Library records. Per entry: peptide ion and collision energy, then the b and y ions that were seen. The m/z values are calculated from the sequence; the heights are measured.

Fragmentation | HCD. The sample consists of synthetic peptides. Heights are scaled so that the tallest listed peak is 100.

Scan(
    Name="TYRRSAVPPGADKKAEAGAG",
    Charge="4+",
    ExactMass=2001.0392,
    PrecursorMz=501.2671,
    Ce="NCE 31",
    mz_values=[147.076,204.098,311.175,366.206,417.733,466.259,467.253,475.215,509.951,533.630,543.296,576.644,577.320,578.815,584.801,600.323,603.310,619.331,636.328,643.010,700.376],
    intensity_values=[20,5,5,2,50,5,2,2,7,11,48,20,7,16,2,41,5,100,34,34,9],
    annotation=["y2","y3","b8+++","y8++","b7++","b8++","b13+++","y6","b14+++","b15+++","b10++","b16+++","b4","b11++","y13++","b17+++","y7","b18+++","b12++","b19+++","b13++"]
)

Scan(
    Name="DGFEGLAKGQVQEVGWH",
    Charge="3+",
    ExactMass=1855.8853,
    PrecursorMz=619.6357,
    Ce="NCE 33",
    mz_values=[156.077,173.056,320.124,342.156,399.178,449.167,498.246,506.188,584.299,619.817,627.289,676.359,704.870,755.347,769.392,854.416,875.426,982.474,1003.484,1039.496,1167.591],
    intensity_values=[100,7,20,11,26,3,15,2,14,24,10,4,24,6,15,5,1,1,3,11,3],
    annotation=["y1","b2","b3","y2","y3","b4","y4","b5","y10++","y11++","y5","y12++","y13++","y6","y14++","y7","b9","y8","b10","y9","y10"]
)

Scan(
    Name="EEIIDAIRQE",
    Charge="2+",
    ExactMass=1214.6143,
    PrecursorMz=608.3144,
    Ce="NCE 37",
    mz_values=[259.092,372.177,432.220,545.304,616.341,731.368,844.452,957.536,1086.579],
    intensity_values=[35,2,4,35,5,7,100,38,3],
    annotation=["b2","b3","y3","y4","y5","y6","y7","y8","y9"]
)

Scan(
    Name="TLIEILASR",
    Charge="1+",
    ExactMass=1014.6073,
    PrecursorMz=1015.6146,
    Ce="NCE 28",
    mz_values=[175.119,215.139,262.151,328.223,333.188,446.272,457.266,559.356,570.350,683.434,754.471,801.483,841.503],
    intensity_values=[46,6,9,11,9,11,66,100,71,35,22,5,8],
    annotation=["y1","b2","y2","b3","y3","y4","b4","y5","b5","b6","b7","y7","b8"]
)